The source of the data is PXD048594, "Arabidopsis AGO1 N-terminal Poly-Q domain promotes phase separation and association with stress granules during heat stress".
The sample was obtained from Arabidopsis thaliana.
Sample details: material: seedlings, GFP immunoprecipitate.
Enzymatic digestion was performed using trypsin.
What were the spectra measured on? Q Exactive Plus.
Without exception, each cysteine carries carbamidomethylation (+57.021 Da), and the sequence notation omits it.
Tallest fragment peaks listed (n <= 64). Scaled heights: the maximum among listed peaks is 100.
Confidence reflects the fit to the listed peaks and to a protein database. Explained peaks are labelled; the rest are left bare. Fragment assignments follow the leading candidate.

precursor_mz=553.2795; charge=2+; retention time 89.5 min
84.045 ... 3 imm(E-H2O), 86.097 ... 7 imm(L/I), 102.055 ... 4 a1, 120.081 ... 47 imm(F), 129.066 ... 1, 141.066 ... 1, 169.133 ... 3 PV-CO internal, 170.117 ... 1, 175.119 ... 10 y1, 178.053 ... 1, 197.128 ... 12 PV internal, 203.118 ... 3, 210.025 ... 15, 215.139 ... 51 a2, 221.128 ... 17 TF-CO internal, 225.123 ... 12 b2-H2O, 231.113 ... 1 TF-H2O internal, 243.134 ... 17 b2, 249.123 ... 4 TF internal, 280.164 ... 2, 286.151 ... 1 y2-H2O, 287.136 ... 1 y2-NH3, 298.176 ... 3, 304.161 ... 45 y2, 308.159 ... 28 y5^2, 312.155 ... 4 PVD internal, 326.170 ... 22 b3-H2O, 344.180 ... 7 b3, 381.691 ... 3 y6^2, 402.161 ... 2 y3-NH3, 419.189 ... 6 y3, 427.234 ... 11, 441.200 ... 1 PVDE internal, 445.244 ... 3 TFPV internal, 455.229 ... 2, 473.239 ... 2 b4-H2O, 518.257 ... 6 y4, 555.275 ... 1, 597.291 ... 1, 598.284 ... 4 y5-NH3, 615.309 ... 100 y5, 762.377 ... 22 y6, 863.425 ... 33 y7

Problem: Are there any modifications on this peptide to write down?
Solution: No reportable modification.

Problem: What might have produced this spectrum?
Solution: ELTFPVDER - very strong

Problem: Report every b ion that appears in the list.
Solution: b2 and b3.

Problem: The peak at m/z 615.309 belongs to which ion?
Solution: m/z 615.309 is due to y5, that is, the last 5 residues (PVDER), charge 1+.

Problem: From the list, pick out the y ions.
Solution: y1, y2, y3, y4, y5, y6 and y7.